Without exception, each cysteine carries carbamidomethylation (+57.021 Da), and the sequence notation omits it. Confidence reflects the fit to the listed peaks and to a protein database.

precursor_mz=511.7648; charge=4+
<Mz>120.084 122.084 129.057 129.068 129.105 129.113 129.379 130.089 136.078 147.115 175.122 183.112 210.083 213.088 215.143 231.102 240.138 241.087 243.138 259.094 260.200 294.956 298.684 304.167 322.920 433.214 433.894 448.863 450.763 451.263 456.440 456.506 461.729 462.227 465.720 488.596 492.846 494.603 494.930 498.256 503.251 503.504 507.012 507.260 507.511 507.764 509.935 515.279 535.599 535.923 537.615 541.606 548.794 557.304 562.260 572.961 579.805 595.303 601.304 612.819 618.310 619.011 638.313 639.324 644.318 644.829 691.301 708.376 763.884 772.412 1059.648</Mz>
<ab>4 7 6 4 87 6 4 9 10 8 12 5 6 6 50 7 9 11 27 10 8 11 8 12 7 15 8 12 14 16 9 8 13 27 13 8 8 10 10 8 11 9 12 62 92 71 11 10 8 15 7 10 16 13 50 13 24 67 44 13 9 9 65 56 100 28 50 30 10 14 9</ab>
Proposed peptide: LQKEEEKRRREEEER, likely
Observed mass: 2043.030 Da
Interpreted peaks:
y1: 175.122
y2: 304.167
y5: 691.301
y14 3+: 644.318
p-H2O 4+: 507.260
p-NH3 4+: 507.511
imm. R: 129.113
p-NH3 4+ isotope: 507.764

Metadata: Biological source: Homo sapiens. Digestion of the proteins employed trypsin. Fragmentation was done with HCD.